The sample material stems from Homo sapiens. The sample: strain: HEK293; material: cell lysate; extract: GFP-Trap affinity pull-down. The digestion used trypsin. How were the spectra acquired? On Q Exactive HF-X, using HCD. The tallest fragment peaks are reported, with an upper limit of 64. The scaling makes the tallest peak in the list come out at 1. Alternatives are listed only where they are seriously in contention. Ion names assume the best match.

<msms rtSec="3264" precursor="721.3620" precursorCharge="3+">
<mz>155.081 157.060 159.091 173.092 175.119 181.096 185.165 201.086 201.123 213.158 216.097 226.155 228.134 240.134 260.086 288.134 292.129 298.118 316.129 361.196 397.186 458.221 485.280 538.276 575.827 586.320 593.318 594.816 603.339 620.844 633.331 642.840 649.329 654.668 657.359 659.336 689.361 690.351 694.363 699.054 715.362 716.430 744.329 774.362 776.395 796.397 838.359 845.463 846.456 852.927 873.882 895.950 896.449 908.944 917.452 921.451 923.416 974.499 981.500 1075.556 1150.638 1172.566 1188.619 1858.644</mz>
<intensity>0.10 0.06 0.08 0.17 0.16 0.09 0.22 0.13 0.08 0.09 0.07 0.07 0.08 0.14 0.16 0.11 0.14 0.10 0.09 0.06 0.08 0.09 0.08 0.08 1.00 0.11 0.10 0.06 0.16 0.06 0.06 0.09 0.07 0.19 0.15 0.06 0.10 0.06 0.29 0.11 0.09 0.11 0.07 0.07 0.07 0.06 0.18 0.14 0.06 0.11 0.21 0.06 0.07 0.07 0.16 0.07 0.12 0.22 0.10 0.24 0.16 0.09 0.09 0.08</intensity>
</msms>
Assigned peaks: y1 +R (175.12) | y2 +W (361.20) | y4 +NK (603.34) | y5 +I (716.43) | y6 +E (845.46) | y7 +E (974.50) | y8 +T (1075.56) | y8 2+ (538.28) | y9 +L (1188.62) | y9 2+ (594.82) | y10 2+ +E (659.34) | y14 2+ (852.93) | y15 2+ +E (917.45) | y16 2+ +K (981.50) | y16 3+ (654.67) | b2 +AE (201.09) | b4 +KE (458.22) | b7 +NTT (774.36) | y4-NH3 (586.32) | y15-NH3 2+ (908.94) | a2 (173.09) | parent-H2O 3+ (715.36) | imm. W (159.09)
Possible peptides: {"AEKENTTAELTEEINKWR": "very strong, 99%"}
Mods: none
Theoretical neutral mass: 2161.0651 Da
Share of listed intensity explained: 35%
Bond coverage: 13 of 17
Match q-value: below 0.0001
Taxon: Homo sapiens
Neutral mass: 2161.064 Da
Stretches of unproven order: A1-E2, N5-T7, N15-K16